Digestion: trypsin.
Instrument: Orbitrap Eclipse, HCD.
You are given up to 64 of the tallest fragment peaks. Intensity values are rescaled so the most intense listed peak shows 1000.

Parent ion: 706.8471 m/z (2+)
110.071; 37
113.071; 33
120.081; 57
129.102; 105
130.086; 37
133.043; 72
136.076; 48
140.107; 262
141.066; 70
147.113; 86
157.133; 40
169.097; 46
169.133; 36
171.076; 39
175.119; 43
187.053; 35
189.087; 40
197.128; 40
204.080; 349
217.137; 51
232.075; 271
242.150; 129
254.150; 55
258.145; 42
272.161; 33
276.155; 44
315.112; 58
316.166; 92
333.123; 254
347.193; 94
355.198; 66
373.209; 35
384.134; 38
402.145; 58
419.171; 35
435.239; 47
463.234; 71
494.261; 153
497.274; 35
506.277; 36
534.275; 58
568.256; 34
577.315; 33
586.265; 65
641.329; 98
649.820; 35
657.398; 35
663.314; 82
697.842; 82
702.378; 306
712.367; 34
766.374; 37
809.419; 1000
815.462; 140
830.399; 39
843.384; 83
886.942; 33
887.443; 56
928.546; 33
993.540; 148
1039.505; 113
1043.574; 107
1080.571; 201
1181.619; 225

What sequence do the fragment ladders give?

Precursor m/z = 706.8471, charge = 2+, neutral mass = 1411.680 Da.

y ladder from the C-terminus, baseline water + proton = 19.018:
y1 147.113: +128.095 = K
y2 276.155: +129.042 = E
y3 347.193: +71.038 = A
y4 494.261: +147.068 = F
y5 641.329: +147.068 = F
y6 712.367: +71.038 = A
y7 809.419: +97.052 = P
y? 993.540: +184.121 = perhaps A + L/I (order unknown)
y? 1080.571: +87.031 = S
y? 1181.619: +101.048 = T
Step from the last y ion to MH+: 231.07 = perhaps A + C(+57.02) (order unknown)

b ladder, read from the N-terminal end, beginning with a proton (1.007):
b2 232.075: +231.068 = perhaps A + C(+57.02) (order unknown)
b3 333.123: +101.048 = T

The steps fix <231.068>TS<184.121>PAFFAEK, where a mass stands for residues that they leave open.

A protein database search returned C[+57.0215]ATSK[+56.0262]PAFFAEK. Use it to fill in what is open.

231.068 = C[+57.0215]A (calculated 231.068)
184.121 = K[+56.0262] (calculated 184.121)
Calculated mass 1411.681 Da; observed 1411.680 Da.

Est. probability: 90%
Annotation: 120.081: Imm-F; 129.102: y1-H2O+; 130.086: y1-NH3+; 133.043: a1+; 147.113: y1+; 169.097: internal PA; 171.076: internal TS-H2O; 189.087: internal TS; 204.080: a2+; 232.075: b2+; 254.150: internal SK[+56.0262]-H2O; 258.145: y2-H2O+; 272.161: internal SK[+56.0262]; 276.155: y2+; 315.112: b3-H2O+; 316.166: internal PAF; 333.123: b3+; 347.193: y3+; 355.198: internal TSK[+56.0262]-H2O; 373.209: internal TSK[+56.0262]; 402.145: b4-H2O+; 463.234: internal PAFF; 494.261: y4+; 497.274: y8++; 534.275: internal PAFFA; 586.265: b5-H2O+; 641.329: y5+; 663.314: internal PAFFAE; 697.842: p-H2O++; 712.367: y6+; 809.419: y7+; 993.540: y8+; 1080.571: y9+; 1181.619: y10+